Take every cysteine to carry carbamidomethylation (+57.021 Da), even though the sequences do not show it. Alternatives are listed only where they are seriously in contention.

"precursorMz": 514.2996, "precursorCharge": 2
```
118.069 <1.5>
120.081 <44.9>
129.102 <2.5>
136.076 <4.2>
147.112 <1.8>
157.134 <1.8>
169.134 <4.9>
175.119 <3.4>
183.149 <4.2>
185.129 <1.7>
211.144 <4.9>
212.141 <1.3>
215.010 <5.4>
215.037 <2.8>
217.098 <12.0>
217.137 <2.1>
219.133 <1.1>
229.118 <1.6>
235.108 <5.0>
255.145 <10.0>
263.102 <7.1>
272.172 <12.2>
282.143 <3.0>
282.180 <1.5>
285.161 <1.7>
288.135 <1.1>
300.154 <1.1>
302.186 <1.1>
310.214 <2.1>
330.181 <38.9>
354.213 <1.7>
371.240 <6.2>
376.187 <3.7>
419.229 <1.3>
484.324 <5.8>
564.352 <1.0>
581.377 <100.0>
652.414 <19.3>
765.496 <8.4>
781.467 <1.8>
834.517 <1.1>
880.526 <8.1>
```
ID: FS[Formyl]LAPLVPR (prob. 85%); [Formyl]-FSLAPLVPR (prob. 5%)
Too few site-determining ions to place the modification firmly.
Formula: C49H78N12O12
Calculated monoisotopic mass: 1026.5862 Da
Explained intensity: 75%
Backbone bonds with an ion: 8 of 8
Protein match: Phosphoglycerate kinase (LOC100831948, I1HI25)
Residues: 148-156
Organism: Brachypodium distachyon
Observed mass: 1026.585 Da
Order not shown by the fragments: none
Labelled peaks for the first candidate: y5 (581.377), immonium F (120.081), y6 (652.414), y2 (272.172), y2-NH3 (255.145), y7 (765.496), y8 (880.526), b2 (263.102), y3 (371.240), y4 (484.324), a2 (235.108), internal PL (211.144), internal PL-CO (183.149), b3 (376.187), y1 (175.119), internal S[Formyl]LA-H2O (282.143), internal PLV (310.214), internal LA-CO (157.134), y3-NH3 (354.213), internal LA (185.129), internal S[Formyl]L (229.118), internal LAP (282.180), internal S[Formyl]LA (300.154), y5-NH3 (564.352)

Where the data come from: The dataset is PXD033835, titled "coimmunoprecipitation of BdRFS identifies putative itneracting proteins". Species: Brachypodium distachyon. Protease for the digest: trypsin. Instrument = Q Exactive HF. Charge deconvolution was applied to those fragments whose charge was readable.